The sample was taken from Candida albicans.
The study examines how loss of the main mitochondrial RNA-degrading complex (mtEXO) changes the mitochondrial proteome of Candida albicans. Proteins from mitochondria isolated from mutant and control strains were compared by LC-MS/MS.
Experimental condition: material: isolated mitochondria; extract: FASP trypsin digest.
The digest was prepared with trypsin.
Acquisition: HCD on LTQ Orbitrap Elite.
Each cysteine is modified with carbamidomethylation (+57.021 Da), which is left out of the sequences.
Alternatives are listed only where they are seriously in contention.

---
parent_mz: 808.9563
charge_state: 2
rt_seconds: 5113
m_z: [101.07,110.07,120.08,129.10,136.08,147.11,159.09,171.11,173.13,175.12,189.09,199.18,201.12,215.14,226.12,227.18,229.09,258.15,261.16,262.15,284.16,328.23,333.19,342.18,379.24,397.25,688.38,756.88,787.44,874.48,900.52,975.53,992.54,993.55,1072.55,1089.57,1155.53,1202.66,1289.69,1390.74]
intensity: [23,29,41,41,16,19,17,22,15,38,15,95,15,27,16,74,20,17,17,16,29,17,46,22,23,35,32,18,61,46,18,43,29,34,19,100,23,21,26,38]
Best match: LITSINTSVNQLASR (prob. 0.99)
Formula: C68H121N21O24
Precursor mass error: +5.4 ppm
Matched intensity: 66%
Protein match: MICOS complex subunit MIC60 (MIC60, Q5A044)
Position in protein: 242-256
Neutral mass: 1615.898 Da
Residues whose order the peaks leave open: N10-L12
Annotated peaks: y10 = 1089.57 | a2 = 199.18 | b2 = 227.18 | y7 = 787.44 | y3 = 333.19 | y8 = 874.48 | y9 = 975.53 | y1 = 175.12 | y13 = 1390.74 | b4-H2O = 397.25 | y6 = 688.38 | internal-IT = 215.14 | y12 = 1289.69 | Q immonium = 101.07 | internal-VNQ = 342.18 | y11 = 1202.66 | y10-NH3 = 1072.55 | b3 = 328.23 | y2 = 262.15 | internal-SI-CO = 173.13 | internal-SI = 201.12 | internal-TS = 189.09